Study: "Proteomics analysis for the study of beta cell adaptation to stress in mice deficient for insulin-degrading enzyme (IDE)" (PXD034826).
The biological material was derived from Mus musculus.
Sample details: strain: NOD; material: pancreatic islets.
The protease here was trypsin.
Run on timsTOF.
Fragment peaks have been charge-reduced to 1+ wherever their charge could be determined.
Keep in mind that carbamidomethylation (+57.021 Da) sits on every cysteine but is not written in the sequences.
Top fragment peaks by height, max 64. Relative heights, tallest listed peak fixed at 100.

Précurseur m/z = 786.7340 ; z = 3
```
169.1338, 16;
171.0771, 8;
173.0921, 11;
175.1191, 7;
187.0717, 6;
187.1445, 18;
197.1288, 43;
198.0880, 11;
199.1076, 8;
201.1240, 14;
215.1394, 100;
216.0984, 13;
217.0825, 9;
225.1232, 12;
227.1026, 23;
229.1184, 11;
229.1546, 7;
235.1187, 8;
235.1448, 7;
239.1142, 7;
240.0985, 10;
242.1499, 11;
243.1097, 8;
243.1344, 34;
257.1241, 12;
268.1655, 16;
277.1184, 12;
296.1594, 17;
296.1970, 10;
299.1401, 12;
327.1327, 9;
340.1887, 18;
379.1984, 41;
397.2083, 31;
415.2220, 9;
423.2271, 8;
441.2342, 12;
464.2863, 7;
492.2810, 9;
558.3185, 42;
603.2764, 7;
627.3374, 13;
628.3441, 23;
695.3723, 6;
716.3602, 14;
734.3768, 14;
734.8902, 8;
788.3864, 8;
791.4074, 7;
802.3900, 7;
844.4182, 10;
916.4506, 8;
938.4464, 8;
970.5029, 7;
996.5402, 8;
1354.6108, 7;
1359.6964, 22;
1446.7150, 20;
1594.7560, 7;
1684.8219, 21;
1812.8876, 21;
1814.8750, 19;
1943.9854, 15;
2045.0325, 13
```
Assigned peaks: internal AT = 173.0921, internal QS-H2O = 198.0880, internal PE-CO = 199.1076, y2-H2O = 201.1240, a2 = 215.1394, internal QS = 216.0984, b2-H2O = 225.1232, internal PE = 227.1026, internal HP = 235.1187, internal TH = 239.1142, internal LQ = 242.1499, b2 = 243.1344, internal QQ = 257.1241, b3-H2O = 296.1594, internal PEL = 340.1887, b4-H2O = 397.2083, b4 = 415.2220, internal PELT = 441.2342, y5 = 558.3185, y6 = 695.3723, y9 = 996.5402, y12 = 1359.6964, y13 = 1446.7150, y15-H2O = 1684.8219, y16-H2O = 1812.8876, y17 = 1943.9854, y18 = 2045.0325
Sequence: ELATLQQQSPEHSLTHPELTV 90%
Modified residues: none | Chemical formula: C102H164N28O36 | Precursor mass error: -2.6 ppm | Matched intensity: 54% | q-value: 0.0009 | From protein: Ras GTPase-activating-like protein IQGAP1 (Iqgap1, Q9JKF1) | Position in protein: 432-452 | Protein's organism: Mus musculus | Measured neutral mass: 2357.180 Da